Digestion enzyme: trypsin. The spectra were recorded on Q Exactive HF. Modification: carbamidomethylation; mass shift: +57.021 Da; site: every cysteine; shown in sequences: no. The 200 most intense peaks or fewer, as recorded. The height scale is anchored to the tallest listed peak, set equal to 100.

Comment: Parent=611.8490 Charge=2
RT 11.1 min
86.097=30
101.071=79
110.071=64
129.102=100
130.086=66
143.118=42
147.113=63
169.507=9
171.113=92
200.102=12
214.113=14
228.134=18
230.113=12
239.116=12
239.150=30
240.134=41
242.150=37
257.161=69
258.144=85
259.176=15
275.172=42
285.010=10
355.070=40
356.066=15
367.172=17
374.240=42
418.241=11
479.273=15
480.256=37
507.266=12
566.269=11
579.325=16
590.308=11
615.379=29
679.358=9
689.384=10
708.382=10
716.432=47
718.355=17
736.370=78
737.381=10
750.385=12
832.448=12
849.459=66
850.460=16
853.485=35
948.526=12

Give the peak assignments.
m/z 86.097: imm L/I
m/z 101.071: imm Q
m/z 110.071: imm H
m/z 129.102: y1-H2O
m/z 130.086: y1-NH3
m/z 143.118: a2
m/z 147.113: y1
m/z 171.113: b2
m/z 200.102: internal-AQ
m/z 228.134: internal-VQ
m/z 230.113: internal-TGA
m/z 239.116: internal-HT
m/z 242.150: b3
m/z 257.161: y2-H2O
m/z 258.144: y2-NH3
m/z 275.172: y2
m/z 367.172: internal-QHT
m/z 374.240: y3
m/z 418.241: y8-H2O^2
m/z 479.273: a5
m/z 507.266: b5
m/z 590.308: b6-H2O
m/z 615.379: y6
m/z 708.382: a8
m/z 716.432: y7
m/z 718.355: b8-H2O
m/z 736.370: b8
m/z 849.459: b9
m/z 850.460: b9 M+1
m/z 853.485: y8
m/z 948.526: b10

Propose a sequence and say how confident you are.
VAAQHTGAIVQK 99%